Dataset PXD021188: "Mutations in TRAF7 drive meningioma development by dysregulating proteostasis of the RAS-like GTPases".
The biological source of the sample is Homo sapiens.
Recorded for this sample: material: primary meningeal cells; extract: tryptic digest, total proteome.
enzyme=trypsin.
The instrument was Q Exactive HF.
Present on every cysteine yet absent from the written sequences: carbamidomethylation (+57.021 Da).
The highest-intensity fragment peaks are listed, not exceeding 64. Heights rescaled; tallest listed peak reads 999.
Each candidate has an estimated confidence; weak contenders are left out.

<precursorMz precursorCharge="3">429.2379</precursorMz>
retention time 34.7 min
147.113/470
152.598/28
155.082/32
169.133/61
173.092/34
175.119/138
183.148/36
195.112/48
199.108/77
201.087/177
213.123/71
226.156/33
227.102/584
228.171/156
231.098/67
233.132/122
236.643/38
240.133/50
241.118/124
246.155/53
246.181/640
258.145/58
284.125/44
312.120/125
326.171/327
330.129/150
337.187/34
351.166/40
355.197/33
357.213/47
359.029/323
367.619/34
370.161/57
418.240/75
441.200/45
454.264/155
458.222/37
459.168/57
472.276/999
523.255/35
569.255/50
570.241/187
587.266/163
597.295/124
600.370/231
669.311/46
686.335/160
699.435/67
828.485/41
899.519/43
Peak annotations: 147.11 y_1 +K, 246.18 y_2 +V, 472.28 y_4 +PE, 236.64 y_4(2+), 600.37 y_5 +K, 699.44 y_6 +V, 828.49 y_7 +E, 899.52 y_8 +A, 258.15 b_2 +KE, 458.22 b_4 +EA, 587.27 b_5 +E, 686.34 b_6 +V, 228.17 y_2-H2O, 357.21 y_3-H2O, 454.26 y_4-H2O, 240.13 b_2-H2O, 241.12 b_2-NH3, 370.16 b_3-NH3, 441.20 b_4-NH3, 569.26 b_5-H2O, 570.24 b_5-NH3, 669.31 b_6-NH3, 173.09 internal EA-CO, 199.11 internal PE-CO, 201.09 internal EA, 226.16 internal KP, 227.10 internal PE, 312.12 internal EEA-H2O, 326.17 internal PEV, 330.13 internal EEA, 337.19 internal KPE-H2O, 355.20 internal KPE, 459.17 internal EEAE
Candidate: KEEAEVKPEVK
Confidence in the match: confident
Alternative assignments: none found
PTMs: none
Chemical formula: C56H96N14O20
Precursor mass error: -0.5 ppm
Intensity explained: 81%
Cleavages seen: 8 of 10
Source protein: Eukaryotic translation initiation factor 3 subunit J (EIF3J, O75822)
Position in protein: 60-70
Residues the ladder does not order: K1-E2, P8-E9